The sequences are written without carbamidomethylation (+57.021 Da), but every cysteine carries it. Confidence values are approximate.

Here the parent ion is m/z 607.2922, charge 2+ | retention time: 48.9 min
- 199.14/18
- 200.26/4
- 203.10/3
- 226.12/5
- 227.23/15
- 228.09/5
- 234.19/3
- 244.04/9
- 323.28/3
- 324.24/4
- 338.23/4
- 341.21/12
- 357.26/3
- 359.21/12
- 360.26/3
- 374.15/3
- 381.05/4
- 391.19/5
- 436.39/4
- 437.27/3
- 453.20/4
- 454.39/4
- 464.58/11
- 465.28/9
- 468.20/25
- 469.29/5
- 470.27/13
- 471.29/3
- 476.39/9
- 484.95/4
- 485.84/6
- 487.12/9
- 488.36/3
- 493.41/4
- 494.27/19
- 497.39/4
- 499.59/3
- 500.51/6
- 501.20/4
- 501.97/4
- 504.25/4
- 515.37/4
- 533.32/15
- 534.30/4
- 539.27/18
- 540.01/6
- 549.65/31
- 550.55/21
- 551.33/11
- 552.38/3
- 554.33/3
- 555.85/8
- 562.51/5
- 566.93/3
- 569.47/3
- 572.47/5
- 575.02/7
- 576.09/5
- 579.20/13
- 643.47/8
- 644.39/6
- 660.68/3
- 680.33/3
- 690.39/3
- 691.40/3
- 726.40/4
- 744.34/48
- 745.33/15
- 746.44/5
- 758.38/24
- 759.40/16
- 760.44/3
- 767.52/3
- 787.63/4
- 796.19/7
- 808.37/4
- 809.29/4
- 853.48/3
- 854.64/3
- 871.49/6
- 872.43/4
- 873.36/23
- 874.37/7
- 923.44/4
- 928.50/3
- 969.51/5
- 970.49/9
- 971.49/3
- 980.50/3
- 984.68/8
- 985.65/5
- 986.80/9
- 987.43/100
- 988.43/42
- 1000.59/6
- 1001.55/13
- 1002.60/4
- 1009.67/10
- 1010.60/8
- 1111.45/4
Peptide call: LINEFESM[Oxidation]SK - 0.99
PTMs: oxidation on M8 | Molecular formula: C52H84N12O19S | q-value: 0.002 | Protein: Signal recognition particle protein (ffh, Q601Z1) | Species: Mesomycoplasma hyopneumoniae | Neutral mass: 1212.570 Da
Labelled peaks:
m/z 987.43: y8
m/z 744.34: y6
m/z 988.43: y8 M+1
m/z 468.20: y4
m/z 873.36: y7
m/z 494.27: y8^2
m/z 199.14: a2
m/z 227.23: b2
m/z 745.33: y6 M+1
m/z 470.27: b4
m/z 579.20: y5-18
m/z 341.21: b3
m/z 874.37: y7 M+1
m/z 469.29: y4 M+1
m/z 324.24: b3-17
m/z 453.20: b4-17
m/z 726.40: y6-18
m/z 471.29: b4 M+1
m/z 323.28: b3-18
m/z 980.50: b8
m/z 234.19: y2

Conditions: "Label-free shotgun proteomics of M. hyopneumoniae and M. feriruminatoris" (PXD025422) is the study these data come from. Species in the dataset: Mesomycoplasma hyopneumoniae 232 and Mycoplasma feriruminatoris. The sample: strain: 232; material: cells; medium: Hayflick medium without glucose with 0.5% sodium pyruvate; time: 48 h growth. Enzymatic digestion was performed using trypsin. Which instrument and fragmentation? LTQ Orbitrap Velos and CID. Fragments were measured at unit resolution, so match them within 0.5 m/z.